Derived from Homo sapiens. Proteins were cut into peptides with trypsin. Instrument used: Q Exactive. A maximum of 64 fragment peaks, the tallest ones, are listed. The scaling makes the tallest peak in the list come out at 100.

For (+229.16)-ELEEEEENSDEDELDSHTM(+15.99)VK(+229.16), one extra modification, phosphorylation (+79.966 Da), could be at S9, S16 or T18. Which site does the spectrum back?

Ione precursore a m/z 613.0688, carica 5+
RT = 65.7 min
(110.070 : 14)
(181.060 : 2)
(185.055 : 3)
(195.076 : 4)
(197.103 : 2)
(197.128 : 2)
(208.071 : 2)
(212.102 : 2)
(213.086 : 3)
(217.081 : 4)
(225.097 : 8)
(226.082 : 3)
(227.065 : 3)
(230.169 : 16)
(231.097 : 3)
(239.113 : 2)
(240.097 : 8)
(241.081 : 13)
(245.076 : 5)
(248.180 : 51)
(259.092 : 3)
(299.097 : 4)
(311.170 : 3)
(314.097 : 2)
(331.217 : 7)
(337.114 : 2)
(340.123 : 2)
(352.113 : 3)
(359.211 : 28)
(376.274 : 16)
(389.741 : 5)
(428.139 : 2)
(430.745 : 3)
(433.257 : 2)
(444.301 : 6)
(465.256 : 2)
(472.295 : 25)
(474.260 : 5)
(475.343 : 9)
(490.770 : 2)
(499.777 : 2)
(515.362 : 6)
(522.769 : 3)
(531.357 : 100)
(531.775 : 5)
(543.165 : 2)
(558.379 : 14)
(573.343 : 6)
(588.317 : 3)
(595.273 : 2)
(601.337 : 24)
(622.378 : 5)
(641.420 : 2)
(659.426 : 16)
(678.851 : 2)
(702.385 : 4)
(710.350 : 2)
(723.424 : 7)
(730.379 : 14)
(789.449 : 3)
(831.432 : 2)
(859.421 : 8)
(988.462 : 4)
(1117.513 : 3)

Agreement with y6++ at 474.260, y7++ at 531.775 and y8++ at 588.317 is found for S9 but not for S16. When tested against y6++ at 474.260, y7++ at 531.775 and y4 at 723.424, the placement at S9 holds and the placement at T18 does not. The modification is located at S9, i.e. (+229.16)-ELEEEEENS(+79.97)DEDELDSHTM(+15.99)VK(+229.16).

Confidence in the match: 0.98
Fragment ions: 359.211 is b1, 472.295 is b2, 601.337 is b3, 376.274 is y1, 659.426 is y4-CH4SO, 230.169 is whole tag, 730.379 is b4, 558.379 is y3-CH4SO, 110.070 is Imm-H, 475.343 is y2, 859.421 is b5, 723.424 is y4, 331.217 is a1, 573.343 is a3, 444.301 is a2, 531.775 is y7++, 622.378 is y3, 474.260 is y6++, 702.385 is a4, 988.462 is b6, 588.317 is y8++, 430.745 is y5++, 522.769 is y7-H2O++, 1117.513 is b7, 710.350 is y10++, 465.256 is y6-H2O++, 499.777 is y7-CH4SO++, 831.432 is a5, 340.123 is int DSH